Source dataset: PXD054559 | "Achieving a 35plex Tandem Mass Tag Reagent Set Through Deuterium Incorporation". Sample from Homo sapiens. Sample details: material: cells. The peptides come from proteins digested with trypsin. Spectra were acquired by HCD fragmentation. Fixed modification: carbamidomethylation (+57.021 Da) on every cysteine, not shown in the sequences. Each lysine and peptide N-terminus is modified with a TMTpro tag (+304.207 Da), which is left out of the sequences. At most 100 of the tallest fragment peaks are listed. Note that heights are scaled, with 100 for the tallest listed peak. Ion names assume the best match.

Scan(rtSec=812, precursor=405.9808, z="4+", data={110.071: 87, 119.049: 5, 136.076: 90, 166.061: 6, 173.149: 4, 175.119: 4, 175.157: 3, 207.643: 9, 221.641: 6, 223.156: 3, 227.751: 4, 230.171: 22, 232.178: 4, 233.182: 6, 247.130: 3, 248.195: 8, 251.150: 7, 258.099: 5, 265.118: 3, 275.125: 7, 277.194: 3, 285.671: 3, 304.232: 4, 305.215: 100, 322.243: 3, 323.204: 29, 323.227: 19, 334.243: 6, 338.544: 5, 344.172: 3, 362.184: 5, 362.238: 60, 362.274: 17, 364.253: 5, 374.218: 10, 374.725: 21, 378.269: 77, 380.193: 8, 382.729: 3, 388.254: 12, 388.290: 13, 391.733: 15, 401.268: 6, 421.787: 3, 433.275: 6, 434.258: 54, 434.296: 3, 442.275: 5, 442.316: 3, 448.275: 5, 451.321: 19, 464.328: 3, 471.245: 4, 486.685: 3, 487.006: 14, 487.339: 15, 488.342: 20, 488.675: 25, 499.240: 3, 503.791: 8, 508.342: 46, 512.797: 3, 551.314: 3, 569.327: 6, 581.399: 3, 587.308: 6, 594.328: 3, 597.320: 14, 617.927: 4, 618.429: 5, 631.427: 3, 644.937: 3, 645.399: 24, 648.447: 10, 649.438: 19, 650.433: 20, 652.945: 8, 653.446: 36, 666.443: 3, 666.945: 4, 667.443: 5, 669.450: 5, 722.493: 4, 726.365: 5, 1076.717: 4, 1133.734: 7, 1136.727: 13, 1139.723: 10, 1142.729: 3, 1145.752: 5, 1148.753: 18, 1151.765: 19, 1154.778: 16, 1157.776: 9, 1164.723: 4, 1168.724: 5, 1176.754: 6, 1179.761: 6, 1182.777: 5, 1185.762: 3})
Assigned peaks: 451.321 -> y1 +K; 508.342 -> y2 +G; 645.399 -> y3 +H; 323.204 -> y3²⁺; 391.733 -> y4²⁺ +H; 448.275 -> y5²⁺ +I; 512.797 -> y6²⁺ +E; 594.328 -> y7²⁺ +Y; 434.258 -> b1 +E; 597.320 -> b2 +Y; 726.365 -> b3 +E; 434.296 -> y1-NH3; 503.791 -> y6-H2O²⁺; 569.327 -> a2; 362.184 -> internal EIH-H2O; 380.193 -> internal EIH; 110.071 -> immonium H; 136.076 -> immonium Y; 305.215 -> whole tag
Putative IDs: {"EYEIHHGK": "near certain, 99%"}
Mods: only the fixed ones
Elemental formula: C61[13C]14H115N15[15N]4O20
Theoretical neutral mass: 1619.8917 Da
Precursor error: +1.5 ppm
Organism: Homo sapiens
Precursor neutral mass: 1619.894 Da